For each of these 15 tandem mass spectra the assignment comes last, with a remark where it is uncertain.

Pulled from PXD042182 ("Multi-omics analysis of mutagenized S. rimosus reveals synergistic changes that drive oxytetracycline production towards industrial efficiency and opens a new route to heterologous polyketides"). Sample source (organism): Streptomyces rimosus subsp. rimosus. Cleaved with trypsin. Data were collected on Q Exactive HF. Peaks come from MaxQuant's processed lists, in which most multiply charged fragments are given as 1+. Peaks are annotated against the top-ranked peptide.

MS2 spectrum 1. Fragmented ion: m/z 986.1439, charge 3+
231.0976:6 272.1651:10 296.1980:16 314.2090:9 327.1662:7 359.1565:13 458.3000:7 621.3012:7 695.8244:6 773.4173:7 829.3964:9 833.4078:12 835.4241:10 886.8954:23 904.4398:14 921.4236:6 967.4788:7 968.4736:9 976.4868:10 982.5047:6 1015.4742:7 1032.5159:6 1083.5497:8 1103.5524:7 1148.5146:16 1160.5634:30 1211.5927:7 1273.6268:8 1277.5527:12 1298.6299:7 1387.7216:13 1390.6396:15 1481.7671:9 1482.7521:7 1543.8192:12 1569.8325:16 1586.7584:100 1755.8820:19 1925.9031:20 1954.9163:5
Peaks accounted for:
| m/z | ion |
|---|---|
| 833.4078 | y7 |
| 904.4398 | y8 |
| 1032.5159 | y9 |
| 1103.5524 | y10 |
| 1160.5634 | y11 |
| 1273.6268 | y12 |
| 231.0976 | b2 |
| 359.1565 | b3 |
| 1015.4742 | y9-NH3 |
Peptide call: TEQIVQGHPLDTDTM(+15.99)IGAQASNDQLEK selected as M+1
Estimated probability: 0.85

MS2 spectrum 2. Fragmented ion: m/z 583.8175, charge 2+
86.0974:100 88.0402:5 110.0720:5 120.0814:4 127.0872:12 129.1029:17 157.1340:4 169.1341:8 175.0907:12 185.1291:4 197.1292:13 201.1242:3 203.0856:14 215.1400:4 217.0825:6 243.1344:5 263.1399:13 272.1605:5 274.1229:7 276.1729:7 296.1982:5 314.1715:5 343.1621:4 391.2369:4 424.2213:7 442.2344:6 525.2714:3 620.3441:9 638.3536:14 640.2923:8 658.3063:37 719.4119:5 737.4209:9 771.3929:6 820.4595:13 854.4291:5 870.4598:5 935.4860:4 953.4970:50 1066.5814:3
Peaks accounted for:
| m/z | ion |
|---|---|
| 263.1399 | y2 |
| 391.2369 | y3 |
| 203.0856 | b2 |
| 274.1229 | b3 |
| 175.0907 | a2 |
| 314.1715 | internal-ALE |
| 86.0974 | immonium L/I |
| 120.0814 | immonium F |
Peptide call: AMALELFKPF
Estimated probability: 0.25

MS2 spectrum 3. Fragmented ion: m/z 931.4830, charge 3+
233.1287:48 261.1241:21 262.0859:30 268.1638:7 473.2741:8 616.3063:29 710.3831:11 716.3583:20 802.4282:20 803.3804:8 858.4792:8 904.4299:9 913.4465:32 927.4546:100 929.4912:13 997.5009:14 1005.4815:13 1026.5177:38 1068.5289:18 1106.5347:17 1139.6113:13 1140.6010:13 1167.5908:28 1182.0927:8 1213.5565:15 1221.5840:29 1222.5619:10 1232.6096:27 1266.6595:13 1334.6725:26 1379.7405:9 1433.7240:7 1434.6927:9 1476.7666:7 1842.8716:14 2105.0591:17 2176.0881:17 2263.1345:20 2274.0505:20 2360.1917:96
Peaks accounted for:
| m/z | ion |
|---|---|
| 616.3063 | y6 |
| 927.4546 | y9 |
| 1026.5177 | y10 |
| 1139.6113 | y11 |
| 1476.7666 | y14 |
| 2105.0591 | y21 |
| 2176.0881 | y22 |
| 2263.1345 | y23 |
| 2360.1917 | y24 |
| 268.1638 | b3 |
| 929.4912 | y18-H2O²⁺ |
| 233.1287 | internal-PY-CO |
| 261.1241 | internal-PY |
Peptide call: AVPYPSAGTANADVSLHIVPVDGSEAPR selected as M+2
Estimated probability: 0.90

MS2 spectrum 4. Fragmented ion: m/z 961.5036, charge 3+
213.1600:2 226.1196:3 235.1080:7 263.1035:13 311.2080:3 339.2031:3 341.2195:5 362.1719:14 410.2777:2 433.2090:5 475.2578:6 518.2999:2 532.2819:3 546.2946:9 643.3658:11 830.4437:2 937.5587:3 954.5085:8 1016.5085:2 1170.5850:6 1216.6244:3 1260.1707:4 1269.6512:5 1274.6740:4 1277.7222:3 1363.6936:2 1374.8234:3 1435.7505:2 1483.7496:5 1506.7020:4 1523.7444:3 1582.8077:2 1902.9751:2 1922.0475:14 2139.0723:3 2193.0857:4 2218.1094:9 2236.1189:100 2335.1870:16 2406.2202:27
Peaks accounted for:
| m/z | ion |
|---|---|
| 643.3658 | y6 |
| 1523.7444 | y15 |
| 2139.0723 | y22 |
| 2236.1189 | y23 |
| 2335.1870 | y24 |
| 2406.2202 | y25 |
| 1260.1707 | y26²⁺ |
| 263.1035 | b2 |
| 362.1719 | b3 |
| 475.2578 | b4 |
| 546.2946 | b5 |
| 2218.1094 | y23-H2O |
| 235.1080 | a2 |
| 518.2999 | a5 |
| 213.1600 | internal-VI |
Peptide call: DFVIAVPSATALATPATPGMPNDSGARPR selected as M+2
Estimated probability: 0.90

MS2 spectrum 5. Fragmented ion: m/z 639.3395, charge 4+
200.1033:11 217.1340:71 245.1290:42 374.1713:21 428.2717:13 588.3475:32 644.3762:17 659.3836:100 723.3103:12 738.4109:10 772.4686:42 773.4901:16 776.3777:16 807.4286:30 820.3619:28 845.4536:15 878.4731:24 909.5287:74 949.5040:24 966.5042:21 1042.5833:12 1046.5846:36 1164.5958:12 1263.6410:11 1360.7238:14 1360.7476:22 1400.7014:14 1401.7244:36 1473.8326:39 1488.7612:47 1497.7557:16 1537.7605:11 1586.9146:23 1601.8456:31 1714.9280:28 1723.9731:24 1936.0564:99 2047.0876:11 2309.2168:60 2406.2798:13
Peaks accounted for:
| m/z | ion |
|---|---|
| 588.3475 | y6 |
| 659.3836 | y7 |
| 772.4686 | y8 |
| 909.5287 | y9 |
| 1046.5846 | y10 |
| 1360.7476 | y13 |
| 1473.8326 | y14 |
| 1586.9146 | y15 |
| 1723.9731 | y16 |
| 1936.0564 | y18 |
| 2309.2168 | y21 |
| 2406.2798 | y22 |
| 245.1290 | b2 |
| 2047.0876 | y19-H2O |
| 217.1340 | a2 |
| 374.1713 | internal-PFE |
| 723.3103 | internal-PFEPDH |
Peptide call: FPPFEPDHLINSLHHLAGLVSGR selected as M+1
Estimated probability: 0.99

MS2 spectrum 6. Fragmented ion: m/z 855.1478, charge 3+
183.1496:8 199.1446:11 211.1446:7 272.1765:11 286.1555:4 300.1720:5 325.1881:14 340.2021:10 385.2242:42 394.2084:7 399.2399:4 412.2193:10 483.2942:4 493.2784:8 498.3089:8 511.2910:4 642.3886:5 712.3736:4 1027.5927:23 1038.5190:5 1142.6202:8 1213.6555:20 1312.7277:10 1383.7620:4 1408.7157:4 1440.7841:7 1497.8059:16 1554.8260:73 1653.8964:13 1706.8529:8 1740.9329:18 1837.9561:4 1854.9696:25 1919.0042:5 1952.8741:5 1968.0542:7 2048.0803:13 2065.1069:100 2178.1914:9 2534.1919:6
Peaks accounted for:
| m/z | ion |
|---|---|
| 642.3886 | y6 |
| 1027.5927 | y10 |
| 1142.6202 | y11 |
| 1213.6555 | y12 |
| 1312.7277 | y13 |
| 1383.7620 | y14 |
| 1440.7841 | y15 |
| 1497.8059 | y16 |
| 1554.8260 | y17 |
| 1653.8964 | y18 |
| 1740.9329 | y19 |
| 1854.9696 | y20 |
| 1968.0542 | y21 |
| 2065.1069 | y22 |
| 2178.1914 | y23 |
| 199.1446 | b2 |
| 385.2242 | b3 |
| 498.3089 | b4 |
| 1837.9561 | y20-NH3 |
| 2048.0803 | y22-NH3 |
| 183.1496 | internal-LP-CO |
| 211.1446 | internal-LP |
| 272.1765 | internal-WL-CO |
| 286.1555 | internal-VW |
| 300.1720 | internal-WL |
| 325.1881 | internal-PLN |
| 399.2399 | internal-VWL |
| 412.2193 | internal-PLNS |
| 511.2910 | internal-PLNSV |
Peptide call: VVWLPLNSVGGGAVADTGARPGELVK selected as M+1
Estimated probability: 0.90

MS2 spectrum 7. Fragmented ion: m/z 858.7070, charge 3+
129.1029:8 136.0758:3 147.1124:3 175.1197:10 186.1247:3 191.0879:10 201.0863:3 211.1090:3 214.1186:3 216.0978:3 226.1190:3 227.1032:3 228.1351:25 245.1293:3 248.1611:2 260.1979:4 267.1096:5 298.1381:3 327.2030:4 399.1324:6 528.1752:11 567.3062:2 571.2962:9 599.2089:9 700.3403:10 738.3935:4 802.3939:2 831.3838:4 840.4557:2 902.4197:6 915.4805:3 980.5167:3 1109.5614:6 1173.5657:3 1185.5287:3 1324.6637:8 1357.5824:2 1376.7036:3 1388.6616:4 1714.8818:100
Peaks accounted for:
| m/z | ion |
|---|---|
| 175.1197 | y1 |
| 571.2962 | y6 |
| 700.3403 | y7 |
| 831.3838 | y8 |
| 902.4197 | y9 |
| 1185.5287 | y12 |
| 1357.5824 | y14 |
| 216.0978 | a3 |
Peptide call: ADGVEAAGGASAGMAGDGPEAMEGNGPAR selected as M+1
Estimated probability: 0.90

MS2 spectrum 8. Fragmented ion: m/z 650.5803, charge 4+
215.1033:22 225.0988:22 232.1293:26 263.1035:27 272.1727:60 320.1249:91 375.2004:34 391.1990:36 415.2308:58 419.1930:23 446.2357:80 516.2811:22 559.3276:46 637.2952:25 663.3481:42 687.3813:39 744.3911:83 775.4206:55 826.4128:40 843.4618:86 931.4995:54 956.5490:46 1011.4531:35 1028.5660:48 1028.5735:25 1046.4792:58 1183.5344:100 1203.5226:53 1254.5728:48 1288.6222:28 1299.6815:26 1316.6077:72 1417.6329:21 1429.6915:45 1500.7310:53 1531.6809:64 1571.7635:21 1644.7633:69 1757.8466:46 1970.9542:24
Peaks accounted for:
| m/z | ion |
|---|---|
| 775.4206 | y7 |
| 1028.5660 | y10 |
| 225.0988 | b2 |
| 1203.5226 | b10 |
| 1316.6077 | b11 |
| 1429.6915 | b12 |
| 1500.7310 | b13 |
| 1571.7635 | b14 |
Peptide call: SHEVQPIDHC(+57.02)LIAAPGVSELGIEK
Estimated probability: 0.80

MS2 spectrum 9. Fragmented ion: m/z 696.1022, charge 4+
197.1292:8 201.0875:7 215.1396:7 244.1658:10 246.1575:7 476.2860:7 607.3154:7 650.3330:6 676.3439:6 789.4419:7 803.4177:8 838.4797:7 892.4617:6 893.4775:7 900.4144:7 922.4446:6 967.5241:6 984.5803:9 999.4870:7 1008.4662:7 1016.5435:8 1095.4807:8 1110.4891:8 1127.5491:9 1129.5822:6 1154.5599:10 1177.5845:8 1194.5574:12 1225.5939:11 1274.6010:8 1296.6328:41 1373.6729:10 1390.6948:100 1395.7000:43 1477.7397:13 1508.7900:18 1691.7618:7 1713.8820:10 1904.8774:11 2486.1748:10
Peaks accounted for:
| m/z | ion |
|---|---|
| 244.1658 | y2 |
| 838.4797 | y8 |
| 967.5241 | y9 |
| 1296.6328 | b12 |
| 1390.6948 | parent²⁺ |
Peptide call: VDDVM(+15.99)LVSGHNISTTEVESALVSHPK selected as M+1
Estimated probability: 0.60

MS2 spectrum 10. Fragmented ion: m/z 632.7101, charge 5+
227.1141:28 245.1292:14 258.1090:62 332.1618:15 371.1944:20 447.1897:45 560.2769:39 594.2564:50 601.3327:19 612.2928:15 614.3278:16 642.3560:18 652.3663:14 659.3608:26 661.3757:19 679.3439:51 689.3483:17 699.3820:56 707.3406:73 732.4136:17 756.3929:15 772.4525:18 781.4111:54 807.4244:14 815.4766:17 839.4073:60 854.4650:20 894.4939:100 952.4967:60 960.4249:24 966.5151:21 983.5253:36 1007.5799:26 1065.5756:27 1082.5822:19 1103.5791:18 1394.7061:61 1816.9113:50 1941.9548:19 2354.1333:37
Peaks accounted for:
| m/z | ion |
|---|---|
| 227.1141 | y2 |
| 612.2928 | y5 |
| 966.5151 | y8 |
| 1103.5791 | y9 |
| 1394.7061 | y12 |
| 1816.9113 | y16 |
| 2354.1333 | y20 |
| 245.1292 | b2 |
| 594.2564 | b5 |
| 707.3406 | b6 |
| 689.3483 | y12-NH3²⁺ |
| 679.3439 | a6 |
| 332.1618 | internal-PAY |
| 447.1897 | internal-PAYD |
| 560.2769 | internal-PAYDL |
Peptide call: FPAYDLVSTWYHEGVPGHHLQLAQWAH
Estimated probability: 0.90

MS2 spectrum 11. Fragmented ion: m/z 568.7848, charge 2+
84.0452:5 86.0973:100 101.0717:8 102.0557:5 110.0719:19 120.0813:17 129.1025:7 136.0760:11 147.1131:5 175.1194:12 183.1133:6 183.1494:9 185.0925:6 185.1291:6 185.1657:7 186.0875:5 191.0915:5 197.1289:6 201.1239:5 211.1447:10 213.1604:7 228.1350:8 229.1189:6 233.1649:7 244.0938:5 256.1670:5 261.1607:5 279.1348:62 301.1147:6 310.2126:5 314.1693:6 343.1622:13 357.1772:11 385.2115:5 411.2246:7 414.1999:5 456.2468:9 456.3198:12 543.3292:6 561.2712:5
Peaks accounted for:
| m/z | ion |
|---|---|
| 279.1348 | y2 |
| 261.1607 | b2 |
| 561.2712 | b5 |
| 233.1649 | a2 |
| 183.1494 | internal-LP-CO |
| 185.0925 | internal-PS |
| 186.0875 | internal-GQ |
| 211.1447 | internal-LP |
| 301.1147 | internal-DGQ |
| 414.1999 | internal-DGQL |
| 84.0452 | immonium Q-NH3 |
| 86.0973 | immonium L/I |
| 101.0717 | immonium Q |
| 120.0813 | immonium F |
| 136.0760 | immonium Y |
Peptide call: IFDGQLPSPY
Estimated probability: 0.35

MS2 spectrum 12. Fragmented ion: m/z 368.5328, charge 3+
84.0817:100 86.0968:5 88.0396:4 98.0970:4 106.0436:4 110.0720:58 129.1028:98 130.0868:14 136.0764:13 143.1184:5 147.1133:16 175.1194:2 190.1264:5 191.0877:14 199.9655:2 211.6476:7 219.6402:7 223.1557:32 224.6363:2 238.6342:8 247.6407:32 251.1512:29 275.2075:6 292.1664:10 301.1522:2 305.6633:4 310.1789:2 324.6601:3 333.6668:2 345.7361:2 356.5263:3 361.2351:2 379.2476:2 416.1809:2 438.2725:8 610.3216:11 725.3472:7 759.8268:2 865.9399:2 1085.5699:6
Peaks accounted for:
| m/z | ion |
|---|---|
| 147.1133 | y1 |
| 275.2075 | y2 |
| 438.2725 | y3 |
| 219.6402 | y3²⁺ |
| 610.3216 | y5 |
| 305.6633 | y5²⁺ |
| 725.3472 | y6 |
| 251.1512 | b2 |
| 379.2476 | b3 |
| 190.1264 | b3²⁺ |
| 247.6407 | b4²⁺ |
| 333.6668 | b6²⁺ |
| 129.1028 | y1-H2O |
| 130.0868 | y1-NH3 |
| 361.2351 | b3-H2O |
| 238.6342 | b4-H2O²⁺ |
| 324.6601 | b6-H2O²⁺ |
| 223.1557 | a2 |
| 292.1664 | internal-YK |
| 301.1522 | internal-KN(+0.98)G |
| 416.1809 | internal-KN(+0.98)GD |
| 84.0817 | immonium K-NH3 |
| 86.0968 | immonium L/I |
| 88.0396 | immonium D |
| 110.0720 | immonium H |
| 136.0764 | immonium Y |
Peptide call: HIKN(+0.98)GDYKK
Estimated probability: 0.99

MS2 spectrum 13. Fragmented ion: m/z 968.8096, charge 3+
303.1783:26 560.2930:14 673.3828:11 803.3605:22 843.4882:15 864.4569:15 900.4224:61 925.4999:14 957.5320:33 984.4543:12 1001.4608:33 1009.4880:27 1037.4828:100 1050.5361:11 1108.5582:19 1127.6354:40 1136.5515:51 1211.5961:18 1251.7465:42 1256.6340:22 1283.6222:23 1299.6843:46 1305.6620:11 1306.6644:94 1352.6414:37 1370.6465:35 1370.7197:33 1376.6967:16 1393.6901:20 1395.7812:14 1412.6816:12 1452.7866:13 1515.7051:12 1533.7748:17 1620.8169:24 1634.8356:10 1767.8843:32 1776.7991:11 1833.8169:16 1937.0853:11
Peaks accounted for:
| m/z | ion |
|---|---|
| 560.2930 | y5 |
| 673.3828 | y6 |
| 843.4882 | y8 |
| 957.5320 | y9 |
| 1127.6354 | y11 |
| 1299.6843 | y13 |
| 1370.7197 | y14 |
| 1533.7748 | y15 |
| 1620.8169 | y16 |
| 1767.8843 | y17 |
| 900.4224 | b7 |
| 1037.4828 | b8 |
| 1136.5515 | b9 |
| 1283.6222 | b10 |
| 1370.6465 | b11 |
| 1776.7991 | b15 |
| 1833.8169 | b16 |
| 1352.6414 | b11-H2O |
| 1515.7051 | b12-H2O |
| 1009.4880 | a8 |
| 1108.5582 | a9 |
Peptide call: LRDWDVDHVFSYAGDGINGLLAAWGR selected as M+1
Estimated probability: 0.99

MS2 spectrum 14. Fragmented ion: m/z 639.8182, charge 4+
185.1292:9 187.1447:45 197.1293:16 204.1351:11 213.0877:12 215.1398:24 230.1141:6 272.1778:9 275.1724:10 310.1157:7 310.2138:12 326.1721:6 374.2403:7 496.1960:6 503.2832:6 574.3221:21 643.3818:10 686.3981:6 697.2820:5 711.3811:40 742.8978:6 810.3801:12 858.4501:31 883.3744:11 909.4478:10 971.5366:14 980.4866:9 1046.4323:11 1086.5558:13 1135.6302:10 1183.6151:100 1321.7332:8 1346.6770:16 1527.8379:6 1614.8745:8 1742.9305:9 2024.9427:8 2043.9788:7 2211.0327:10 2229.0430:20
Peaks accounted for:
| m/z | ion |
|---|---|
| 204.1351 | y2 |
| 275.1724 | y3 |
| 374.2403 | y4 |
| 503.2832 | y5 |
| 574.3221 | y6 |
| 711.3811 | y7 |
| 858.4501 | y8 |
| 971.5366 | y9 |
| 1086.5558 | y10 |
| 1183.6151 | y11 |
| 1346.6770 | y12 |
| 2229.0430 | y20 |
| 215.1398 | b2 |
| 2024.9427 | y19-H2O |
| 2211.0327 | y20-H2O |
| 197.1293 | b2-H2O |
| 310.2138 | b3-H2O |
| 187.1447 | a2 |
| 213.0877 | internal-PD |
| 230.1141 | internal-TQ |
| 310.1157 | internal-GN(+0.98)H |
| 326.1721 | internal-PDI |
| 496.1960 | internal-WGN(+0.98)H |
Peptide call: LTIWGN(+0.98)HSATQYPDIFHAEVAGK
Estimated probability: 0.55
Other possibilities: LTIWGNHSATQ(+0.98)YPDIFHAEVAGK (prob. 0.40)

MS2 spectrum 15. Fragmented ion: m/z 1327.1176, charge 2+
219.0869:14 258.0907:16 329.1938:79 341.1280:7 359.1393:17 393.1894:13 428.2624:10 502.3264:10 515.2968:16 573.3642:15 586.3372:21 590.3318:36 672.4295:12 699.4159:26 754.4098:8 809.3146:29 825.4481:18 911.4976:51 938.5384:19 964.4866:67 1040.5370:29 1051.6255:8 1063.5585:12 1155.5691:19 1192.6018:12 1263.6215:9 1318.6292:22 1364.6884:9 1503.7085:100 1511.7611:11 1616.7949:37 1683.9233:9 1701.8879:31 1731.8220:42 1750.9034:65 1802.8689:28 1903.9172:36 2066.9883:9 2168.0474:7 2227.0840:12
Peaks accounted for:
| m/z | ion |
|---|---|
| 329.1938 | y3 |
| 428.2624 | y4 |
| 515.2968 | y5 |
| 586.3372 | y6 |
| 699.4159 | y7 |
| 911.4976 | y9 |
| 1040.5370 | y10 |
| 1155.5691 | y11 |
| 1318.6292 | y12 |
| 1503.7085 | y14 |
| 1616.7949 | y15 |
| 1731.8220 | y16 |
| 1802.8689 | y17 |
| 1903.9172 | y18 |
| 2066.9883 | y19 |
| 258.0907 | internal-PC(+57.02) |
| 341.1280 | internal-PC(+57.02)T-H2O |
| 359.1393 | internal-PC(+57.02)T |
Peptide call: GAVPC(+57.02)TYTADIGQYDEPDIASVPGR selected as M+1
Estimated probability: 0.99